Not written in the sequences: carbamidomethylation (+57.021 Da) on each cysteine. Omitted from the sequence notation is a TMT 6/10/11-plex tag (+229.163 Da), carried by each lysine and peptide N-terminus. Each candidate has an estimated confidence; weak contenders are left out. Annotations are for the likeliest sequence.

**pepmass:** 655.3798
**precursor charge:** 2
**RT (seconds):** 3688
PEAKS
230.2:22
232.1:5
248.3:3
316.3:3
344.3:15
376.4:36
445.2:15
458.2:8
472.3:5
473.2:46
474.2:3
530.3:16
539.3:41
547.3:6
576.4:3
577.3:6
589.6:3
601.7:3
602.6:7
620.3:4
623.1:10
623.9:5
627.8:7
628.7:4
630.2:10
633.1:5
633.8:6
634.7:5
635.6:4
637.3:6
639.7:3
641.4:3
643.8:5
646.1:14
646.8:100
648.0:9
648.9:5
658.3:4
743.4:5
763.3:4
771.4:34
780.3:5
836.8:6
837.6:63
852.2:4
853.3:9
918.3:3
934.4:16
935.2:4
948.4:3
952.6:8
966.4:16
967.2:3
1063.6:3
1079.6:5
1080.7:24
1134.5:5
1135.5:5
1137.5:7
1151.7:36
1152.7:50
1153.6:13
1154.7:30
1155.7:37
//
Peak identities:
646.8 p-18^2+
837.6 y5
473.2 b2
539.3 y2
376.4 y1
771.4 b5
934.4 b6
530.3 b3
966.4 y6
344.3 b1
445.2 a2
630.2 a4
743.4 a5
935.2 b6 M+1
658.3 b4
641.4 b4-17
474.2 b2 M+1
316.3 a1
Leading candidate: NEGQLYK
Estimated probability: 0.99
Formula: C53[13C]8H98N12[15N]2O17 | Calculated mass: 1308.7443 Da | Precursor error: +0.5 ppm | Bonds covered: 6 of 6 | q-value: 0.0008 | From protein: Uncharacterized protein (PAPYR_8413, A0ABQ8UAP8) | Protein's organism: Paratrimastix pyriformis | Neutral mass: 1308.745 Da | Stretches of unproven order: none

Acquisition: The biological source of the sample is Paratrimastix pyriformis. Conditions of this sample: material: cells; tmt channels: differential centrifugation subcellular fractions (LOPIT). Digestion enzyme: trypsin. MS/MS on Orbitrap Fusion, fragmentation by CID. Fragment m/z values are accurate only to about 0.5.